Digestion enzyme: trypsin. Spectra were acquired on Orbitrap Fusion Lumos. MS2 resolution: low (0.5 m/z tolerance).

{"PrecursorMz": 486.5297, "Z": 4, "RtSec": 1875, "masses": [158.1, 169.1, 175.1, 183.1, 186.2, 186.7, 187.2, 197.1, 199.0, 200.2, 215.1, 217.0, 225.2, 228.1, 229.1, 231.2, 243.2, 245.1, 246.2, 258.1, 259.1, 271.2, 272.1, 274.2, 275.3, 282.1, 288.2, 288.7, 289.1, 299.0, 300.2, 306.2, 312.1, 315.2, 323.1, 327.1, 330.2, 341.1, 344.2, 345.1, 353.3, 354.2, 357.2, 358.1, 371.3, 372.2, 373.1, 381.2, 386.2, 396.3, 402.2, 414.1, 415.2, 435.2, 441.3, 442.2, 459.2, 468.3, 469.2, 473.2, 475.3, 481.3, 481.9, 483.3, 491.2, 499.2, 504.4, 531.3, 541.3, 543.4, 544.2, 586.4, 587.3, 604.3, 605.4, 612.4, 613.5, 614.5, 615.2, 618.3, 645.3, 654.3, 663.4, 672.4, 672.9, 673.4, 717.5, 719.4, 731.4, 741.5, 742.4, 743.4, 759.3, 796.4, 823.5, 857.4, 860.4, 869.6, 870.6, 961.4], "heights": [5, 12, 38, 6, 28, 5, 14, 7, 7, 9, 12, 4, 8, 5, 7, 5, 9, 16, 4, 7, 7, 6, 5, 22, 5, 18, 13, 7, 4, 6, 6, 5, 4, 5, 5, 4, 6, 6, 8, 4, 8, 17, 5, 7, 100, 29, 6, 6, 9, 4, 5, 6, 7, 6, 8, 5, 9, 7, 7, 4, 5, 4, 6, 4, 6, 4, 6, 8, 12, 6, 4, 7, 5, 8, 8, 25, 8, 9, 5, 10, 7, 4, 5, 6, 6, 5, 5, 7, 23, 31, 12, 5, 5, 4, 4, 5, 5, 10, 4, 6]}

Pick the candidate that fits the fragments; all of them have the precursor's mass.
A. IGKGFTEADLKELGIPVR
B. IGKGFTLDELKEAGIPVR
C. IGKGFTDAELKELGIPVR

Candidate B.

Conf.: firm
Ions assigned: 175.1 (y1); 186.2 (y3^2); 274.2 (y2); 282.1 (b3-NH3); 353.3 (y3-H2O); 354.2 (y3-NH3); 371.3 (y3); 372.2 (y3 13C); 541.3 (y5); 604.3 (b6); 612.4 (y6); 613.5 (y6 13C); 717.5 (b7); 741.5 (y7); 742.4 (y7 13C); 869.6 (y8); 870.6 (y8 13C)